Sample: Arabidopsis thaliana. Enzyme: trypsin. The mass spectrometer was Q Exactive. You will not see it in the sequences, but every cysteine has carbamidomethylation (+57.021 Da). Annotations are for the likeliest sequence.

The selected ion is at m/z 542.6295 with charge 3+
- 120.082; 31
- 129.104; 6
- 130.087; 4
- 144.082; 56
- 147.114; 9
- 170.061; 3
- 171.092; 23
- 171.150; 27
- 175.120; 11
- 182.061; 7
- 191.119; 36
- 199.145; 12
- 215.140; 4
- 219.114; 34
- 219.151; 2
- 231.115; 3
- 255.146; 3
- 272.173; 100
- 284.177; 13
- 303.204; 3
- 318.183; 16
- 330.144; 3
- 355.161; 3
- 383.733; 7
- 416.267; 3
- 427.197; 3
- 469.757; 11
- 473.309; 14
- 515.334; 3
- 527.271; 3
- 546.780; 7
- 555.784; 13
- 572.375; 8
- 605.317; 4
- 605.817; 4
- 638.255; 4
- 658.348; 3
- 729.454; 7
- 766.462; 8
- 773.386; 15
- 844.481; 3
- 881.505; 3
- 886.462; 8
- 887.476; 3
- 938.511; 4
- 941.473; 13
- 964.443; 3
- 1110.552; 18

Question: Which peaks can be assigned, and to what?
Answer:
147.114,y(1) +K
303.204,y(3) +GV
473.309,y(5) +GL
572.375,y(6) +V
766.462,y(8) +GH
383.733,y(8)++
938.511,y(10) +GN(deam)
469.757,y(10)++
527.271,y(11)++ +D
1110.552,y(12) +G
555.784,y(12)++
605.317,y(13)++ +V
219.114,b(2) +AF
318.183,b(3) +V
129.104,y(1)-H2O
130.087,y(1)-NH3
546.780,y(12)-H2O++
191.119,a(2)
120.082,immonium F
605.817,y(13)++ M+1

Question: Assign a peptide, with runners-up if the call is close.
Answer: AFVVVGDGN(deam)GHVGLGVK, probability 98%

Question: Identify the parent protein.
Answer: Small ribosomal subunit protein uS5y/uS5u/uS5v (RPS2B, Q93VB8), residues 119 to 135 (not unique: other genes encoding it, 9).

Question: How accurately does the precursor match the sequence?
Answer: theoretical_mz=542.6264; error=+5.8 ppm.